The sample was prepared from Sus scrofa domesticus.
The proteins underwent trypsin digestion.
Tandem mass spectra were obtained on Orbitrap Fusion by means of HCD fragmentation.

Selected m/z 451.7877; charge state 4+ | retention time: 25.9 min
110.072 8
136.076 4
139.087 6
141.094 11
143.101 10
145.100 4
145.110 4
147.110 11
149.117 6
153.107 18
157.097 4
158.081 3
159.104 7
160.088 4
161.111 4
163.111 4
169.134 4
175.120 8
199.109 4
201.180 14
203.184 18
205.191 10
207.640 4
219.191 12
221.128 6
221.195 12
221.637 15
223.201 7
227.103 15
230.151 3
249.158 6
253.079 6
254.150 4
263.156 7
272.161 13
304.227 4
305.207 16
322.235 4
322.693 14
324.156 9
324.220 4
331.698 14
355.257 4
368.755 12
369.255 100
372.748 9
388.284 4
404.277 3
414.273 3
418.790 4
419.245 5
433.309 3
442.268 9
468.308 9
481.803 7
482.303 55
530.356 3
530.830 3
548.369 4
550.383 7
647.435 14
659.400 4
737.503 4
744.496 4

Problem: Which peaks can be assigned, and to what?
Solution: y2 +VK(itraq8) = 550.383 | y3 +P = 647.435 | y3^2 = 324.220 | y4^2 +P = 372.748 | b1 +(itraq8)-K(itraq8) = 737.503 | b1^2 = 369.255 | b3^2 +PE = 482.303 | b4^2 +P = 530.830 | internal-PEP = 324.156

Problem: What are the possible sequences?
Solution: (itraq8)-K(itraq8)PEPPPVK(itraq8)
Confidence: 95%

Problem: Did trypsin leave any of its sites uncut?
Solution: No.